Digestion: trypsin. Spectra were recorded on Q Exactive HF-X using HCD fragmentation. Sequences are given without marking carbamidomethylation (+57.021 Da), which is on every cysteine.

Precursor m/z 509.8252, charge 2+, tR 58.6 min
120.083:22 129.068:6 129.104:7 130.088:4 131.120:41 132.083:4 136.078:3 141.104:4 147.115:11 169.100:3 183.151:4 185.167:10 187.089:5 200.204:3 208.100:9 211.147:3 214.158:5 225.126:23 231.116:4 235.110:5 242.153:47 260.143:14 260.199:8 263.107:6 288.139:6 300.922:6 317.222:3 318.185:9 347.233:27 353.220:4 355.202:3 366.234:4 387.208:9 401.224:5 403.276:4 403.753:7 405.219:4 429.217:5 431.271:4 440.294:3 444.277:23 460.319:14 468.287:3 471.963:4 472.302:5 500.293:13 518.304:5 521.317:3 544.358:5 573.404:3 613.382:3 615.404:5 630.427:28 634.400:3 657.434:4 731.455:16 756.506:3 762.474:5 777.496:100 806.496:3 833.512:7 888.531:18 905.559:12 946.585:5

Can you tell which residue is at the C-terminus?
Lysine [K].

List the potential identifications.
IQFGLISIK
Certainty: 0.99
Also possible: none in contention

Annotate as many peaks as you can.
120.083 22 F immonium
129.068 6 n/a
129.104 7 y1-H2O
130.088 4 y1-NH3
131.120 41 n/a
132.083 4 n/a
136.078 3 n/a
141.104 4 n/a
147.115 11 y1
169.100 3 n/a
183.151 4 n/a
185.167 10 n/a
187.089 5 n/a
200.204 3 n/a
208.100 9 n/a
211.147 3 n/a
214.158 5 a2
225.126 23 b2-NH3
231.116 4 n/a
235.110 5 n/a
242.153 47 b2
260.143 14 n/a
260.199 8 y2
263.107 6 n/a
288.139 6 n/a
300.922 6 n/a
317.222 3 n/a
318.185 9 internal FGL
347.233 27 y3
353.220 4 n/a
355.202 3 n/a
366.234 4 n/a
387.208 9 n/a
401.224 5 n/a
403.276 4 n/a
403.753 7 n/a
405.219 4 n/a
429.217 5 b4-NH3
431.271 4 internal FGLI
440.294 3 n/a
444.277 23 y8-H2O++
460.319 14 y4
468.287 3 n/a
471.963 4 n/a
472.302 5 n/a
500.293 13 n/a
518.304 5 n/a
521.317 3 n/a
544.358 5 n/a
573.404 3 y5
613.382 3 n/a
615.404 5 n/a
630.427 28 y6
634.400 3 n/a
657.434 4 n/a
731.455 16 n/a
756.506 3 n/a
762.474 5 n/a
777.496 100 y7
806.496 3 n/a
833.512 7 n/a
888.531 18 y8-NH3
905.559 12 y8
946.585 5 n/a

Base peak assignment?
m/z 777.496: y7, the last 7 residues (FGLISIK), charge 1+.